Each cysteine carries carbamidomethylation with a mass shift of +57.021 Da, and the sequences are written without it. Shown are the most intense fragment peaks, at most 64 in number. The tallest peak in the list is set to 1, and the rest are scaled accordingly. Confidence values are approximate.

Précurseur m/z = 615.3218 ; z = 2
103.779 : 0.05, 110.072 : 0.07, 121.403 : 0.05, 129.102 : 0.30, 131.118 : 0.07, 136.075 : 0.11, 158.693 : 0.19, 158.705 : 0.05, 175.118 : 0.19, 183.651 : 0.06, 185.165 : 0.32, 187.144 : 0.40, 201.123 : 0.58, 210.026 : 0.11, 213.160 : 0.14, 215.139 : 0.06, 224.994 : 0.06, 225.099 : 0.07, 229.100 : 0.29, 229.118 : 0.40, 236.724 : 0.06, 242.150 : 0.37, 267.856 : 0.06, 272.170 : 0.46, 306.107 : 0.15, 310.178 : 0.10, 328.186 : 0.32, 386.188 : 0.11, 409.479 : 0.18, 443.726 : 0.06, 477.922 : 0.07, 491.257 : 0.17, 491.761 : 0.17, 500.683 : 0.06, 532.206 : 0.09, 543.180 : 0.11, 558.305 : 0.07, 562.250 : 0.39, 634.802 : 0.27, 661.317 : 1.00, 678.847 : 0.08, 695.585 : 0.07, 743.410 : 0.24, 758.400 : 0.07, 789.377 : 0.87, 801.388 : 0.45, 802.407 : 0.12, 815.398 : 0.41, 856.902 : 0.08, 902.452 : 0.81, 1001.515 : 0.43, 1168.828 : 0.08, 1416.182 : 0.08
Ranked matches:
- EVVLQVEEER, 0.99
Elemental formula: C52H88N14O20; Theoretical neutral mass: 1228.6299 Da; Precursor mass error: -0.7 ppm; Matched intensity: 52%; Protein: Myosin-14 (MYH14, Q7Z406); Organism: Homo sapiens
Ion assignments: {"175.118": "y1", "562.250": "y4", "661.317": "y5", "789.377": "y6", "902.452": "y7", "1001.515": "y8", "229.118": "b2", "328.186": "b3", "386.188": "y6-H2O²⁺", "310.178": "b3-H2O", "201.123": "a2", "185.165": "int. VL-CO", "213.160": "int. VL", "242.150": "int. LQ"}

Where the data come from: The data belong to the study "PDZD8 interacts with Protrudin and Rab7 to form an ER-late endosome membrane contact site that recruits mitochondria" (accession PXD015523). Species of origin: Homo sapiens. The study identifies interaction partners of the ER protein PDZD8 and of Protrudin (ZFYVE27) to characterise an ER–late endosome membrane contact site. Endogenous proteins were immunoprecipitated from crosslinked HCT116 cells with anti-PDZD8 or anti-Protrudin antibodies, or without antibody as control, in three biological replicates each, and analysed by label-free mass spectrometry. Experimental condition: strain: HCT116; material: cells; treatment: DSP crosslinking; extract: immunoprecipitation, on-bead tryptic digest. Protease used: trypsin. MS instrument: Q Exactive Plus. Processing: isotope clusters collapsed and converted to charge 1; other peaks left as measured.